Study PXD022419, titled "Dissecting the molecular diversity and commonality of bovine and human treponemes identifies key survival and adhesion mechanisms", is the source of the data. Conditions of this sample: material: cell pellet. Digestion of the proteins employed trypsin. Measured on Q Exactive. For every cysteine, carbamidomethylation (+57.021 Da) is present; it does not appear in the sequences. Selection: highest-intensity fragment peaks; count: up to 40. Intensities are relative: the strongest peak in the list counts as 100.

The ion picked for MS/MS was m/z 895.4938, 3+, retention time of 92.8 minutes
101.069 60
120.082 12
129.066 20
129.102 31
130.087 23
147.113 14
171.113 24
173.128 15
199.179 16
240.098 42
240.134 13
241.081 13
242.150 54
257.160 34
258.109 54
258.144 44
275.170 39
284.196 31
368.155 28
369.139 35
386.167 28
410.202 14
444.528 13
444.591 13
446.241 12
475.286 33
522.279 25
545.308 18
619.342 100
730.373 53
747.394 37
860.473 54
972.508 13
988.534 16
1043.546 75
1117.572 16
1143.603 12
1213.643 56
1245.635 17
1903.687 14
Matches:
1. IGIFGAVQQEVALIQEQLQGSSIQK: near certain, 99%
Mods: none
Chemical formula: C119H198N32O38
Calculated monoisotopic mass: 2683.4545 Da
Precursor mass error: +1.9 ppm
Intensity explained: 81%
Cleavages seen: 13 of 24
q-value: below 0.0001
Precursor neutral mass: 2683.460 Da
Stretches of unproven order: I1-G2, F4-E10, V11-A12, G20-S21, S22-I23
Peaks accounted for: 147.11 = y1 | 275.17 = y2 | 475.29 = y4 | 619.34 = y6 | 747.39 = y7 | 860.47 = y8 | 988.53 = y9 | 1117.57 = y10 | 1245.64 = y11 | 171.11 = b2 | 284.20 = b3 | 1043.55 = b10 | 1213.64 = b12 | 129.10 = y1-H2O | 130.09 = y1-NH3 | 257.16 = y2-H2O | 258.14 = y2-NH3 | 730.37 = y7-NH3 | 129.07 = GA internal | 240.10 = QE-H2O internal | 242.15 = IQ internal | 258.11 = QE internal | 368.16 = QQE-H2O internal | 386.17 = QQE internal | 101.07 = immonium Q | 120.08 = immonium F